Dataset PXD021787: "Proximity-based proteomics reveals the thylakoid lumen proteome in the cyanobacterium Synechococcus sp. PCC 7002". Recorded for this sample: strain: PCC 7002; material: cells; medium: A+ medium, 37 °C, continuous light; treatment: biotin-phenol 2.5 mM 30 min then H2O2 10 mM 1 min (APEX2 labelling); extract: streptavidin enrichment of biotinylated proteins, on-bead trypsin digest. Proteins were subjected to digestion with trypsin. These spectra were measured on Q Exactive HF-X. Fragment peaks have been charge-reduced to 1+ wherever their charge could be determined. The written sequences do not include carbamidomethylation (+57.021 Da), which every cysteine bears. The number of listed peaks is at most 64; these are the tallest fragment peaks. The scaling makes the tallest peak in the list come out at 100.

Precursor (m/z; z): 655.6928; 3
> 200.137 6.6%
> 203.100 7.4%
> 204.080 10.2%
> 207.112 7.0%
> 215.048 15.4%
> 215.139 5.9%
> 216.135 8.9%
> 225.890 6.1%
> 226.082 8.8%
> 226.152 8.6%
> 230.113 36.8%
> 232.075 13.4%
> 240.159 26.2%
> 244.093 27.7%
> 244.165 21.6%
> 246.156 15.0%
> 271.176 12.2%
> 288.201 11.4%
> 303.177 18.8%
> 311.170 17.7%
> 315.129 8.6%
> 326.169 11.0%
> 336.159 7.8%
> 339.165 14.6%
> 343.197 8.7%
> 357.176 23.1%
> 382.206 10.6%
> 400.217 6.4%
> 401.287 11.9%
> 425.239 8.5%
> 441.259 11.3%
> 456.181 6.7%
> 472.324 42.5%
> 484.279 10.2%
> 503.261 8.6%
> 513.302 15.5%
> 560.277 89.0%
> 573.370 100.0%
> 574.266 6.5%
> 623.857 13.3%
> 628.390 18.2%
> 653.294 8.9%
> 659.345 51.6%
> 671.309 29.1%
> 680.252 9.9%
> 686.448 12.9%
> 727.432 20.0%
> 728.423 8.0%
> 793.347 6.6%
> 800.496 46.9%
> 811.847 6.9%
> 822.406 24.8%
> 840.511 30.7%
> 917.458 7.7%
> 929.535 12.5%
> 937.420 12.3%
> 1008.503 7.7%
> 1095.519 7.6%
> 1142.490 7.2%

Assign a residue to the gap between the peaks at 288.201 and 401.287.
The separation is 113.086, consistent with leucine or isoleucine (L/I) at residue mass 113.084.

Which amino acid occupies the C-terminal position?
Arginine, i.e. R.

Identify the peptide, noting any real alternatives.
AVTQIYASTTENLTAILR, probability 99%

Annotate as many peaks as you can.
| m/z | ion |
|---|---|
| 244.165 | a3 |
| 271.176 | y2-17 |
| 288.201 | y2 |
| 339.165 | int(ENL-18) |
| 343.197 | int(TQI) |
| 357.176 | int(ENL) |
| 382.206 | b4-18 |
| 400.217 | b4 |
| 401.287 | y3 |
| 472.324 | y4 |
| 513.302 | b5 |
| 573.370 | y5 |
| 659.345 | b6-17 |
| 686.448 | y6 |
| 800.496 | y7 |
| 917.458 | b9-18 |
| 929.535 | y8 |

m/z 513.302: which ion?
The identity of the m/z 513.302 peak is b5: the first 5 residues (AVTQI), charge 1+.

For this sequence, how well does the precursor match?
Error -0.7 ppm vs. calculated m/z 655.6932.